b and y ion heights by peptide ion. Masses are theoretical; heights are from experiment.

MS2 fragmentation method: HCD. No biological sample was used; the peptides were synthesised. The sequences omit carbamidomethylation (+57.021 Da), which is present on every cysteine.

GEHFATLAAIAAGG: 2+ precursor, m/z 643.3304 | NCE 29
133.061  11 "y2"
204.098  16 "y3"
275.135  11 "y4"
324.130  3 "b3"
388.219  3 "y5"
414.206  13 "b8²⁺"
449.725  58 "b9²⁺"
506.267  43 "b10²⁺"
541.785  19 "b11²⁺"
577.304  2 "b12²⁺"
756.367  8 "b7"
827.405  24 "b8"
898.442  100 "b9"
1011.526  17 "b10"
1082.563  9 "b11"

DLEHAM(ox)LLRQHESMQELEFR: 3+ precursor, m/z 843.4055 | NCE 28
322.187  67 "y2"
566.257  33 "b5"
745.364  33 "b12²⁺"
795.378  67 "y12²⁺"
981.980  67 "y15²⁺"
982.951  33 "b16²⁺"
1017.498  100 "y16²⁺"
1039.488  67 "y8"
1104.015  67 "b18²⁺"

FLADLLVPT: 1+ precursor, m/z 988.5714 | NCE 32
217.118  26 "y2"
261.160  45 "b2"
316.187  6 "y3"
332.197  15 "b3"
447.224  95 "b4"
560.308  100 "b5"
673.392  44 "b6"
772.460  7 "b7"

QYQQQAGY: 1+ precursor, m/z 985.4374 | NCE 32
182.081  11 "y1"
292.129  52 "b2"
310.140  15 "y3"
420.188  100 "b3"
438.198  20 "y4"
548.246  64 "b4"
566.257  7 "y5"
676.305  27 "b5"

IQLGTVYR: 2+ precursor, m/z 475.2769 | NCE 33
175.119  15 "y1"
242.150  32 "b2"
338.182  8 "y2"
437.251  6 "y3"
538.298  4 "y4"
595.320  45 "y5"
708.404  100 "y6"
836.462  16 "y7"

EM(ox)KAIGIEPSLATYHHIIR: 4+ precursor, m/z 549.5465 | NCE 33
175.119  15 "y1"
269.677  6 "y4²⁺"
277.085  3 "b2"
280.161  10 "y6³⁺"
288.203  8 "y2"
338.206  11 "y5²⁺"
401.287  15 "y3"
405.180  1 "b3"
419.738  6 "y6²⁺"
436.579  36 "y11³⁺"
470.262  20 "y7²⁺"
476.217  4 "b4"
505.780  36 "y8²⁺"
538.346  41 "y4"
562.322  31 "y9²⁺"
589.301  4 "b5"
605.838  57 "y10²⁺"
640.367  2 "y17³⁺"
646.323  6 "b6"
654.365  100 "y11²⁺"
675.405  33 "y5"
718.886  3 "y12²⁺"
759.407  7 "b7"
838.468  24 "y6"
888.450  4 "b8"
939.516  30 "y7"
1010.553  28 "y8"
1123.637  6 "y9"
1210.669  5 "y10"

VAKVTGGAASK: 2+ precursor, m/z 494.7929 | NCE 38
147.113  24 "y1"
171.113  18 "b2"
234.145  40 "y2"
299.208  16 "b3"
305.182  27 "y3"
376.219  8 "y4"
398.276  25 "b4"
409.740  23 "y9²⁺"
433.241  11 "y5"
445.259  7 "y10²⁺"
490.262  36 "y6"
499.324  2 "b5"
591.310  100 "y7"
613.367  1 "b7"
684.404  3 "b8"
690.378  67 "y8"
818.473  15 "y9"
889.510  6 "y10"

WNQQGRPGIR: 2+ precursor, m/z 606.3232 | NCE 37
175.119  100 "y1"
301.130  15 "b2"
328.204  17 "y6²⁺"
392.233  5 "y7²⁺"
429.188  8 "b3"
442.277  63 "y4"
456.262  9 "y8²⁺"
513.284  19 "y9²⁺"
519.267  7 "b9²⁺"
557.247  3 "b4"
655.400  3 "y6"
770.369  20 "b6"
783.458  4 "y7"
911.517  3 "y8"
924.443  4 "b8"
1025.560  3 "y9"
1037.528  10 "b9"

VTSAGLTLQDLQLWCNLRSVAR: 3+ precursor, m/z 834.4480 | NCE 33
175.119  12 "y1"
201.123  21 "b2"
246.156  2 "y2"
288.155  2 "b3"
345.224  1 "y3"
359.193  1 "b4"
416.214  2 "b5"
432.257  6 "y4"
488.261  4 "y8²⁺"
529.298  2 "b6"
581.301  6 "y9²⁺"
630.346  2 "b7"
637.843  8 "y10²⁺"
701.872  13 "y11²⁺"
743.430  2 "b8"
758.414  58 "y12²⁺"
815.485  1 "y7"
815.928  24 "y13²⁺"
879.957  55 "y14²⁺"
936.499  49 "y15²⁺"
975.515  1 "y8"
987.023  100 "y16²⁺"
1043.565  26 "y17²⁺"
1072.076  66 "y18²⁺"
1099.599  2 "b11"
1107.594  26 "y19²⁺"
1151.110  54 "y20²⁺"
1161.595  2 "y9"
1201.634  13 "y21²⁺"

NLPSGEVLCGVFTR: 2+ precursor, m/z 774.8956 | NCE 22
228.134  7 "b2"
325.187  1 "b3"
423.235  3 "y3"
579.325  2 "y5"
661.332  100 "y12²⁺"
697.352  1 "b7"
717.874  2 "y13²⁺"
739.356  3 "y6"
852.440  3 "y7"
951.508  2 "y8"
1137.572  1 "y10"
1224.604  2 "y11"
1321.657  12 "y12"

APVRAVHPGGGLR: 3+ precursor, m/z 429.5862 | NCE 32
169.097  1 "b2"
175.119  9 "y1"
278.664  100 "y6²⁺"
297.690  1 "b6²⁺"
345.224  1 "y3"
347.193  2 "y7²⁺"
366.219  10 "b7²⁺"
402.246  16 "y4"
424.267  5 "b4"
443.256  2 "b9²⁺"
459.267  81 "y5"
495.304  8 "b5"
500.278  3 "b11²⁺"
556.320  76 "y6"
559.831  4 "y11²⁺"
594.372  38 "b6"
608.357  8 "y12²⁺"
693.379  1 "y7"
731.431  49 "b7"

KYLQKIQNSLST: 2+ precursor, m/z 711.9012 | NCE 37
120.066  45 "y1"
207.098  100 "y2"
292.166  64 "b2"
451.777  18 "b7²⁺"
533.308  73 "b4"
552.314  23 "b9²⁺"
661.403  77 "b5"
774.487  55 "b6"
890.494  23 "y8"
902.546  41 "b7"
1016.589  18 "b8"
1103.621  23 "b9"
1131.637  23 "y10"

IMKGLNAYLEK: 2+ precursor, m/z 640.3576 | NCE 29
147.113  14 "y1"
245.132  12 "b2"
276.155  9 "y2"
373.227  2 "b3"
389.239  8 "y3"
430.248  5 "b4"
518.295  100 "y9²⁺"
543.332  3 "b5"
552.303  5 "y4"
583.816  45 "y10²⁺"
623.340  6 "y5"
657.375  1 "b6"
728.412  3 "b7"
737.383  13 "y6"
850.467  9 "y7"
907.488  79 "y8"
1035.583  54 "y9"
1133.602  3 "b10"
1166.624  7 "y10"

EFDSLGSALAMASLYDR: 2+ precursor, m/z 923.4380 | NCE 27
175.119  8 "y1"
277.118  4 "b2"
290.146  7 "y2"
392.145  7 "b3"
453.209  16 "y3"
479.177  12 "b4"
566.293  11 "y4"
592.261  13 "b5"
649.283  7 "b6"
653.325  31 "y5"
724.362  36 "y6"
727.869  2 "y14²⁺"
736.315  6 "b7"
807.352  12 "b8"
855.403  50 "y7"
920.436  11 "b9"
926.440  75 "y8"
991.473  10 "b10"
1039.524  55 "y9"
1110.561  34 "y10"
1122.514  3 "b11"
1193.551  2 "b12"
1197.593  27 "y11"
1254.615  100 "y12"
1367.699  12 "y13"
1454.731  7 "y14"
1569.758  4 "y15"